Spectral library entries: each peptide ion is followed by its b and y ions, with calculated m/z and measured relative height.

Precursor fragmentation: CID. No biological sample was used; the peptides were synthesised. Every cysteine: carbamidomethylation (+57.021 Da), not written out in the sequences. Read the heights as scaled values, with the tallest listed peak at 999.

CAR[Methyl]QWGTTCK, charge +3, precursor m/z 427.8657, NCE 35
'147.113': 20 y1, '201.600': 20 b3(2+), '204.599': 80 y3(2+), '232.075': 70 b2, '255.123': 70 y4(2+), '265.629': 270 b4(2+)
'283.634': 20 y5(2+), '307.143': 70 y2, '358.668': 839 b5(2+), '376.673': 160 y6(2+), '387.179': 450 b6(2+), '402.192': 70 b3
'408.191': 220 y3, '437.703': 50 b7(2+), '509.239': 470 y4, '525.761': 340 y8(2+), '530.250': 270 b4, '561.280': 130 y9(2+)
'566.260': 999 y5, '568.242': 60 b9(2+), '716.330': 50 b5, '752.340': 110 y6, '773.351': 30 b6

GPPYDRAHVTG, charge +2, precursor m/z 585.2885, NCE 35
'276.155': 20 y3, '413.214': 20 y4, '447.714': 150 b8(2+), '484.251': 100 y5, '497.249': 999 b9(2+), '508.251': 60 y9(2+)
'530.225': 50 b5, '547.773': 370 b10(2+), '556.778': 30 y10(2+), '640.353': 60 y6, '686.326': 20 b6, '755.379': 40 y7
'757.363': 70 b7, '894.422': 100 b8, '918.443': 30 y8, '993.490': 20 b9, '1015.496': 180 y9

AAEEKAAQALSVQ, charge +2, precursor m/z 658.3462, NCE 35
'246.145': 60 y2, '333.177': 290 y3, '401.167': 20 b4, '435.719': 10 b9(2+), '446.261': 110 y4, '492.261': 60 b10(2+)
'517.298': 180 y5, '529.262': 30 b5, '535.777': 50 b11(2+), '585.312': 40 b12(2+), '587.309': 20 y11(2+), '600.299': 40 b6
'645.357': 90 y6, '671.336': 120 b7, '716.394': 30 y7, '787.431': 30 y8, '799.394': 240 b8, '870.432': 170 b9
'915.526': 20 y9, '983.516': 999 b10, '1044.568': 10 y10, '1070.548': 160 b11, '1169.616': 270 b12

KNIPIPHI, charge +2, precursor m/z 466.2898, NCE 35
'227.145': 10 b4(2+), '243.145': 50 b2, '269.161': 100 y2, '288.679': 10 y5(2+), '332.213': 20 b6(2+), '356.229': 310 b3
'366.214': 999 y3, '400.742': 879 b7(2+), '402.242': 30 y7(2+), '453.282': 50 b4, '479.298': 20 y4, '566.366': 589 b5
'576.350': 979 y5, '663.419': 150 b6, '689.434': 210 y6, '800.478': 60 b7, '803.477': 539 y7

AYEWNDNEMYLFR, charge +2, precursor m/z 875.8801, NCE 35
'322.187': 410 y2, '364.150': 130 b3, '435.271': 759 y3, '550.230': 120 b4, '598.335': 849 y4, '601.269': 30 y9(2+)
'664.273': 100 b5, '694.309': 420 y10(2+), '729.375': 509 y5, '758.830': 490 y11(2+), '779.299': 150 b6, '840.362': 90 y12(2+)
'858.418': 500 y6, '893.342': 40 b7, '972.461': 460 y7, '1022.385': 120 b8, '1087.488': 539 y8, '1153.426': 210 b9
'1201.531': 999 y9, '1316.489': 340 b10, '1387.610': 599 y10, '1429.573': 270 b11, '1516.653': 90 y11, '1576.641': 160 b12

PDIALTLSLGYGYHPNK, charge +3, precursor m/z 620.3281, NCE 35
'213.087': 170 b2, '261.156': 30 y2, '326.171': 140 b3, '329.669': 10 y5(2+), '358.208': 280 y3, '397.208': 210 b4
'439.711': 110 y7(2+), '468.222': 160 y8(2+), '495.267': 70 y4, '510.292': 140 b5, '524.764': 130 y9(2+), '568.280': 150 y10(2+)
'611.340': 250 b6, '658.331': 70 y5, '675.346': 330 y12(2+), '715.352': 270 y6, '724.424': 50 b7, '731.888': 519 y13(2+)
'751.388': 170 b14(2+), '767.407': 519 y14(2+), '799.914': 30 b15(2+), '811.456': 80 b8, '823.949': 999 y15(2+), '856.936': 30 b16(2+)
'878.416': 180 y7, '881.462': 410 y16(2+), '924.540': 10 b9, '935.437': 440 y8, '981.562': 60 b10, '1048.521': 60 y9
'1135.553': 50 y10, '1201.646': 10 b12, '1248.637': 10 y11, '1349.685': 10 y12, '1364.710': 10 b13

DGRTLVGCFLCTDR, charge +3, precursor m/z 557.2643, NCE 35
'173.056': 20 b2, '175.119': 100 y1, '215.606': 30 b4(2+), '272.148': 40 b5(2+), '276.116': 60 y4(2+), '290.146': 40 y2
'321.682': 20 b6(2+), '329.157': 90 b3, '332.658': 190 y5(2+), '350.193': 40 b7(2+), '391.194': 220 y3, '406.192': 240 y6(2+)
'430.204': 230 b4, '486.207': 130 y7(2+), '503.742': 470 b9(2+), '514.718': 290 y8(2+), '543.289': 300 b5, '551.224': 999 y4
'560.284': 20 b10(2+), '564.252': 30 y9(2+), '620.794': 60 y10(2+), '640.300': 190 b11(2+), '642.357': 290 b6, '664.308': 559 y5
'671.318': 80 y11(2+), '690.824': 60 b12(2+), '699.378': 100 b7, '748.337': 110 b13(2+), '749.369': 120 y12(2+), '777.879': 30 y13(2+)
'811.377': 210 y6, '859.409': 120 b8, '971.407': 20 y7, '1006.477': 130 b9, '1028.429': 40 y8, '1119.562': 40 b10

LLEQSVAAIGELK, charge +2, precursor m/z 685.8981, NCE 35
'227.175': 90 b2, '260.197': 120 y2, '351.213': 10 y7(2+), '356.218': 120 b3, '389.239': 100 y3, '400.747': 10 y8(2+)
'444.263': 30 y9(2+), '446.261': 829 y4, '484.277': 130 b4, '508.293': 90 y10(2+), '559.345': 300 y5, '571.309': 130 b5
'572.814': 260 y11(2+), '629.356': 120 y12(2+), '630.382': 500 y6, '670.377': 270 b6, '701.419': 999 y7, '741.414': 110 b7
'800.488': 330 y8, '812.451': 120 b8, '887.520': 450 y9, '925.535': 220 b9, '982.557': 90 b10, '1015.578': 330 y10
'1111.599': 60 b11, '1144.621': 300 y11, '1224.683': 60 b12, '1257.705': 20 y12

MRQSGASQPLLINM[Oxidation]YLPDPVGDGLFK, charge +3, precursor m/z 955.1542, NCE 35
'416.732': 10 y8(2+), '423.698': 20 b8(2+), '464.287': 40 y4, '522.772': 30 y10(2+), '528.766': 20 b10(2+), '560.261': 10 b5
'579.314': 40 y5, '585.308': 30 b11(2+), '631.298': 30 b6, '636.335': 100 y6, '641.850': 40 b12(2+), '698.872': 30 b13(2+)
'718.330': 30 b7, '734.363': 30 y13(2+), '735.404': 20 y7, '772.390': 110 b14(2+), '791.385': 60 y14(2+), '832.456': 190 y8
'846.389': 310 b8, '847.927': 60 y15(2+), '853.921': 160 b15(2+), '904.469': 50 y16(2+), '910.463': 689 b16(2+), '943.441': 100 b9
'1009.537': 190 y18(2+), '1016.503': 100 b18(2+), '1044.536': 999 y10, '1056.526': 70 b10, '1065.030': 20 b19(2+), '1073.566': 40 y19(2+)
'1114.564': 90 b20(2+), '1117.082': 20 y20(2+), '1143.074': 40 b21(2+), '1152.601': 20 y21(2+), '1157.620': 170 y11, '1169.609': 70 b11
'1181.112': 30 y22(2+), '1200.588': 60 b22(2+), '1224.628': 20 y23(2+), '1229.099': 30 b23(2+), '1282.694': 100 b12, '1285.641': 60 b24(2+)
'1288.657': 10 y24(2+), '1320.683': 100 y12, '1359.175': 30 b25(2+), '1366.707': 10 y25(2+), '1396.737': 20 b13, '1467.719': 30 y13
'1581.762': 40 y14, '1694.846': 20 y15, '1819.919': 20 b16

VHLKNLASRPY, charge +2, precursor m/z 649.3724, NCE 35
'237.135': 450 b2, '279.134': 250 y2, '296.682': 17 b5(2+), '350.219': 500 b3, '435.235': 83 y3, '474.767': 100 y8(2+)
'478.314': 83 b4, '510.309': 383 b9(2+), '522.267': 233 y4, '531.309': 133 y9(2+), '558.835': 549 b10(2+), '592.357': 133 b5
'593.304': 350 y5, '599.838': 699 y10(2+), '705.441': 166 b6, '706.388': 316 y6, '776.478': 133 b7, '820.431': 882 y7
'863.510': 67 b8, '948.526': 716 y8, '1019.611': 316 b9, '1061.610': 999 y9, '1116.664': 33 b10

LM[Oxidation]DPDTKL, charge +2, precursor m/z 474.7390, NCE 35
'260.197': 90 y2, '261.127': 380 b2, '344.679': 20 y6(2+), '361.245': 739 y3, '376.154': 589 b3, '409.192': 230 b7(2+)
'418.197': 190 y7(2+), '573.324': 759 y5, '588.233': 649 b5, '688.351': 999 y6, '689.281': 539 b6, '817.376': 140 b7
'835.387': 100 y7